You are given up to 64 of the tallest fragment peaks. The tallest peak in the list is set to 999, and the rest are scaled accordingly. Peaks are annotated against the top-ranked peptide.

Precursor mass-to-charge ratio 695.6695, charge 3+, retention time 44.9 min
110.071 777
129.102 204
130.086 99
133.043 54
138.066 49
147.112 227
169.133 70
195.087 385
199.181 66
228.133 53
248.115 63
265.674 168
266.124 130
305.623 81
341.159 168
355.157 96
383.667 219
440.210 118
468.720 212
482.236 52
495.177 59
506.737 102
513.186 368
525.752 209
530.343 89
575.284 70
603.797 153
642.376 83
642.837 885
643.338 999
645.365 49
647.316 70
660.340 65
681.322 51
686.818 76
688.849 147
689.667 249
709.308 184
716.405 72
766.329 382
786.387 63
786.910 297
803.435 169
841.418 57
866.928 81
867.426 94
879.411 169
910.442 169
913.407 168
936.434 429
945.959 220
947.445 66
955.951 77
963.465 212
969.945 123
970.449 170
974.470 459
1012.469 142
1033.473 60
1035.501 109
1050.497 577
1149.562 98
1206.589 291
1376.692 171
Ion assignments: y1 +K 147.112 | y4 +RNI 530.343 | y4++ 265.674 | y5 +D 645.365 | y6 +A 716.405 | y7 +S 803.435 | y8 +C(+57.02) 963.465 | y8++ 482.236 | y9 +S 1050.497 | y9++ 525.752 | y10 +V 1149.562 | y10++ 575.284 | y11 +G 1206.589 | y11++ 603.797 | y12++ +L 660.340 | y13 +G 1376.692 | y13++ 688.849 | y15++ +PV 786.910 | y16++ +C(+57.02) 866.928 | y17++ +S 910.442 | y18++ +A 945.959 | y19++ +G 974.470 | b2 +HG 195.087 | b3 +A 266.124 | b5 +SC(+57.02) 513.186 | b6++ +P 305.623 | b7 +V 709.308 | b7++ 355.157 | b8 +G 766.329 | b8++ 383.667 | b9 +L 879.411 | b9++ 440.210 | b10 +G 936.434 | b10++ 468.720 | b11 +V 1035.501 | b18++ 913.407 | b19++ +I 969.945 | y1-H2O 129.102 | y1-NH3 130.086 | y9-NH3 1033.473 | b3-H2O 248.115 | b5-H2O 495.177 | parent-H2O+++ 689.667 | int NI 228.133 | immonium H 110.071 | immonium C(cam) 133.043 | y16++ M+1 867.426 | b19++ M+1 970.449
Top candidate: HGASC(+57.02)PVGLGVSC(+57.02)SADRNIK (99%)
PTMs: carbamidomethylation on C5 and carbamidomethylation on C13
Molecular formula: C84H141N29O29S2
Mass error: -1.2 ppm
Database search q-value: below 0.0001

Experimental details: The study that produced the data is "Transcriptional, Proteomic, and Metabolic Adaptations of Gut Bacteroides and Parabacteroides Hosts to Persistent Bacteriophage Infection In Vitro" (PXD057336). Proteins were subjected to digestion with trypsin. For these measurements the instrument was Orbitrap Exploris 480 and fragmentation was done by HCD.